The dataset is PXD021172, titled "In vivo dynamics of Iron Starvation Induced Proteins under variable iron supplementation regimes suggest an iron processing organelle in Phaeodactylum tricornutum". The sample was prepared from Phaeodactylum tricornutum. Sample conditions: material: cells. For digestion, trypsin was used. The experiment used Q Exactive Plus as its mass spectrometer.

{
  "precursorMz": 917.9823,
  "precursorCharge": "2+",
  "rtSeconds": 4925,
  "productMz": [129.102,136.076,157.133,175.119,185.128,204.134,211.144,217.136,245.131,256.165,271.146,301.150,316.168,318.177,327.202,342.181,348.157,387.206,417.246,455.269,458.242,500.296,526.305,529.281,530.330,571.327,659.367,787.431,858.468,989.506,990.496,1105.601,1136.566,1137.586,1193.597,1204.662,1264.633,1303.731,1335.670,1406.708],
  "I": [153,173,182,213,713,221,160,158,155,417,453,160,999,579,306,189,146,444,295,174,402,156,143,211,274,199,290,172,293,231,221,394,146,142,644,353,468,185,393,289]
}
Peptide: LAMLAAAGFMAQELVNGK
Assignment confidence: firm
Modified residues: none | Chemical formula: C81H135N21O23S2 | Mass error: +1.1 ppm | Share of listed intensity explained: 69% | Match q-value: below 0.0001 | From protein: Uncharacterized protein (PTTT1_LOCUS39300, A0A8J9SEX7) | Species: Phaeodactylum tricornutum | Measured neutral mass: 1833.950 Da
Fragment assignments: 316.168 [b3+], 185.128 [b2+], 1193.597 [y11+], 318.177 [y3+], 1264.633 [y12+], 387.206 [int. AMLA], 256.165 [int. LAA], 1335.670 [y13+], 327.202 [int. LVN], 417.246 [y4+], 858.468 [y8+], 659.367 [y6+], 1406.708 [y14+], 530.330 [y5+], 989.506 [y9+], 204.134 [y2+], 571.327 [b6+], 157.133 [a2+], 787.431 [y7+], 301.150 [y3-NH3+], 217.136 [int. ML-CO], 245.131 [int. ML], 129.102 [y1-H2O+], 1136.566 [y10+]